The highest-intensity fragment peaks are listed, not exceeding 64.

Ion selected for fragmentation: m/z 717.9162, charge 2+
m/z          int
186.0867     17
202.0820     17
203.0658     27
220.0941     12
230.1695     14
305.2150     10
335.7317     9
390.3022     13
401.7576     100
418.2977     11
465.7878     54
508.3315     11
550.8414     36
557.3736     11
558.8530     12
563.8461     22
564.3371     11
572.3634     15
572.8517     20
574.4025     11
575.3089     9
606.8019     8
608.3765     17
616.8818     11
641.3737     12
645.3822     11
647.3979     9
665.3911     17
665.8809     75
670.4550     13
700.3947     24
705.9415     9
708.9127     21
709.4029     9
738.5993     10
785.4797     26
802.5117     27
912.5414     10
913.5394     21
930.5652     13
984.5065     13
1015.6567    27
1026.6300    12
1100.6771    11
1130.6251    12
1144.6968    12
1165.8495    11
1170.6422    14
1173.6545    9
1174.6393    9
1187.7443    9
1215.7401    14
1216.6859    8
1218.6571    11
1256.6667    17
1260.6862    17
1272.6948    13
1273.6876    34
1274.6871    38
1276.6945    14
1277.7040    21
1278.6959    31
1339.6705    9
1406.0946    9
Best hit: (tmtpro)-LRLDQLTANS
Confidence: confident
Chemical formula: C55[13C]7H108N16[15N]2O20
Mass error: +1.1 ppm
Share of listed intensity explained: 38%
From protein: Glial fibrillary acidic protein (GFAP, P14136)
Protein positions: 125-134
Specificity: one end was not made by the enzyme
Residues the ladder does not order: L3-D4, L6-T7
Ion assignments: b5^2 = 465.7878; b4 = 802.5117; y2-NH3 = 203.0658; b4-NH3 = 785.4797; b7-H2O^2 = 563.8461; precursor-H2O^2 = 708.9127; b5-NH3 = 913.5394; b7^2 = 572.8517; y2-H2O = 202.0820; b9^2 = 665.3911; b8^2 = 608.3765; b8 = 1215.7401; a1 = 390.3022; b5 = 930.5652; b3-NH3 = 670.4550; b6-NH3 = 1026.6300; y2 = 220.0941; b7 = 1144.6968; b2 = 574.4025; b1 = 418.2977; b2-NH3 = 557.3736; b7-NH3^2 = 564.3371; whole tag = 305.2150; b5-H2O = 912.5414; a8 = 1187.7443; precursor-NH3^2 = 709.4029

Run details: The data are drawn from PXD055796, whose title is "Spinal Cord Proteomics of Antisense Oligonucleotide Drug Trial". In terms of species, the sample is from Homo sapiens. Sample conditions: run type: fraction series; material: spinal cord tissue; extract: high-pH reversed-phase peptide fraction; fraction: 06. The peptides come from proteins digested with trypsin. Acquired on Orbitrap Astral with HCD.